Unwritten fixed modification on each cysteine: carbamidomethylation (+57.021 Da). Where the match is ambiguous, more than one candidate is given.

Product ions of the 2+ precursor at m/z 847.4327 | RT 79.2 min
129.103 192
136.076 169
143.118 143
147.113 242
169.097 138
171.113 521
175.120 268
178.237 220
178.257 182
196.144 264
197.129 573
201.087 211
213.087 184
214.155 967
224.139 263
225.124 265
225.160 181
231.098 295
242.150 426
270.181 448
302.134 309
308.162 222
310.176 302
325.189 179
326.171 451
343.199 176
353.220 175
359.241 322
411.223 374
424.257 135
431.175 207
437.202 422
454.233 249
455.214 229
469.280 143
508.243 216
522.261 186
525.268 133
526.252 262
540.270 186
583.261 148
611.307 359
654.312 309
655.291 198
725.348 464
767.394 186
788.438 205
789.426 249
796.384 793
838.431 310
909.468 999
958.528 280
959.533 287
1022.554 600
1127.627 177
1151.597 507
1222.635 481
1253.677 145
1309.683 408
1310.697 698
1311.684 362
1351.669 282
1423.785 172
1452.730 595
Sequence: QLTEAEILANAETYK (99%)
Modified residues: none
Formula: C74H120N18O27
Theoretical neutral mass: 1692.8570 Da
Share of listed intensity explained: 62%
Bonds covered: 13 of 14
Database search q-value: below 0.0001
Precursor neutral mass: 1692.851 Da
Assigned peaks:
  129.10 y1-H2O
  136.08 Imm-Y
  147.11 y1
  201.09 int(EA)
  213.09 int(TE-H2O)
  214.16 a2
  224.14 b2-H2O
  225.12 b2-NH3
  231.10 int(TE)
  242.15 b2
  302.13 int(TEA)
  310.18 y2
  325.19 b3-H2O
  326.17 b3-NH3
  343.20 b3
  411.22 y3
  431.18 int(TEAE)
  454.23 b4-H2O
  455.21 b4-NH3
  522.26 y4-H2O
  525.27 b5-H2O
  526.25 b5-NH3
  540.27 y4
  611.31 y5
  654.31 b6-H2O
  655.29 b6-NH3
  725.35 y6
  767.39 b7-H2O
  796.38 y7
  838.43 prec-H2O++
  909.47 y8
  1022.55 y9
  1151.60 y10
  1222.64 y11
  1351.67 y12
  1452.73 y13

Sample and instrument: This one is from Moorella thermoacetica ATCC 39073. Sample details: strain: ATCC 39073. Proteolytic enzyme: trypsin. Instrument: Orbitrap Fusion Lumos; fragmentation: HCD.